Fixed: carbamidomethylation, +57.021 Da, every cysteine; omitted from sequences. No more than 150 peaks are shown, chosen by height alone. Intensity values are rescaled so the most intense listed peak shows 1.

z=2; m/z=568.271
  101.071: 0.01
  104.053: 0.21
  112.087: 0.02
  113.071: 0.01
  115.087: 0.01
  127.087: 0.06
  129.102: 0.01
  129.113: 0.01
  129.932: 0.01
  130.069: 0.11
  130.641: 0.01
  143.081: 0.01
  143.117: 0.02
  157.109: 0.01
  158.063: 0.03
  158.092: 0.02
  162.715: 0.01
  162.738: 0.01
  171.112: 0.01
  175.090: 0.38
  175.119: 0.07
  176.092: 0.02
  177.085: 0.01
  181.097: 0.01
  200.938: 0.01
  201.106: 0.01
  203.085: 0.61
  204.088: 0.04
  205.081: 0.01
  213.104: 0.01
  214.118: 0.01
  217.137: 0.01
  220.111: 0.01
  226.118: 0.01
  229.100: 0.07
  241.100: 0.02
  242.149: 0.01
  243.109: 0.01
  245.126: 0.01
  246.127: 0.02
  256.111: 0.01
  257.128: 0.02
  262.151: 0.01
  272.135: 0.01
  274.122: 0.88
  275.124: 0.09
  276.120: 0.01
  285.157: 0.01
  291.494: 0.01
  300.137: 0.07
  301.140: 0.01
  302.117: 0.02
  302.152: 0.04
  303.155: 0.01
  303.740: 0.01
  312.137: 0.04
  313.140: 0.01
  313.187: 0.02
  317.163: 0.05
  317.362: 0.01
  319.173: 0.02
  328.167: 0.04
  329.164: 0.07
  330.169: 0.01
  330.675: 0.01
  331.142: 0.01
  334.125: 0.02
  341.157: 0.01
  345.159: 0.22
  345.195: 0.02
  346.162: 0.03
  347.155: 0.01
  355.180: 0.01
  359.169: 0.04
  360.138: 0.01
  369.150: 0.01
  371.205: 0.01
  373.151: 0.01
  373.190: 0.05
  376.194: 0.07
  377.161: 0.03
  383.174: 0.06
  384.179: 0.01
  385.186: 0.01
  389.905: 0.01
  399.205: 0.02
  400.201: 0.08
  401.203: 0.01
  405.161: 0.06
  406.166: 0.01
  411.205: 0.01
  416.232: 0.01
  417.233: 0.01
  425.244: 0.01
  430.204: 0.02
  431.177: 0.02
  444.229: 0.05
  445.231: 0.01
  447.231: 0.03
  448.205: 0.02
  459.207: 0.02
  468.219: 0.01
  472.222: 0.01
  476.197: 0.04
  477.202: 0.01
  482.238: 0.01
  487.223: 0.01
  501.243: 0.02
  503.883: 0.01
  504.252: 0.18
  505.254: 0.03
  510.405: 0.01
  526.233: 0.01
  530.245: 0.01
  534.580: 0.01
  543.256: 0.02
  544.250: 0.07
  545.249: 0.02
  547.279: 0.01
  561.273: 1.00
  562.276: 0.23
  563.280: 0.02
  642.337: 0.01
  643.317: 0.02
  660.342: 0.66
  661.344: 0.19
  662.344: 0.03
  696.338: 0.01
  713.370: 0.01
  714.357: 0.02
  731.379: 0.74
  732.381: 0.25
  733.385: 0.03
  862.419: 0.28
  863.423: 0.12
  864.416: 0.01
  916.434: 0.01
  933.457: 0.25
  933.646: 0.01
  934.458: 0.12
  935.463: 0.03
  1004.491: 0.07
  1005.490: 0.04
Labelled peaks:
imm(M) 104.053
imm(R-NH3) 112.087
internal AA-CO 115.087
imm(R) 129.113
internal AA 143.081
internal AV-CO 143.117
y1-H2O 157.109
y1-NH3 158.092
internal AV 171.112
a2 175.090
y1 175.119
a2 iso1 176.092
b2 203.085
b2 iso1 204.088
internal VGG 214.118
internal GGAG 243.109
y2-NH3 245.126
a3 246.127
b3-H2O 256.111
y2 262.151
y7-H2O^2 272.135
b3 274.122
b3 iso1 275.124
internal AVGG 285.157
internal MAV 302.152
internal MAV iso1 303.155
y3 319.173
y8^2 330.675
internal AAMA 345.159
internal AAMA iso1 346.162
y4-NH3 359.169
internal AMAV 373.190
y4 376.194
b4 405.161
b4 iso1 406.166
y5-NH3 430.204
y5 447.231
a5 448.205
b5 476.197
b5 iso1 477.202
y6-NH3 487.223
y6 504.252
y6 iso1 505.254
y7-NH3 544.250
y7-NH3 iso1 545.249
y7 561.273
y7 iso1 562.276
y7 iso2 563.280
y8-H2O 642.337
y8-NH3 643.317
y8 660.342
y8 iso1 661.344
y8 iso2 662.344
y9-H2O 713.370
y9-NH3 714.357
y9 731.379
y9 iso1 732.381
y9 iso2 733.385
y10 862.419
y10 iso1 863.423
y11-NH3 916.434
y11 933.457
y11 iso1 934.458
y11 iso2 935.463
y12 1004.491
y12 iso1 1005.490
Potential peptides: {"MAAMAVGGAGGSR": 0.99}
PTMs: none
Calculated monoisotopic mass: 1134.5274 Da
Matched intensity: 84%
Bond coverage: 12 of 12
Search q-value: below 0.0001
Source protein: Protein arginine N-methyltransferase 5 (PRMT5, O14744)
Protein positions: 1-13
Organism: Homo sapiens
Residues the ladder does not order: none

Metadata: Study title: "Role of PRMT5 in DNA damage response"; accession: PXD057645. Sample from Homo sapiens. Protease for the digest: trypsin. Mass spectrometer: Orbitrap Exploris 240. Fragmentation method: HCD.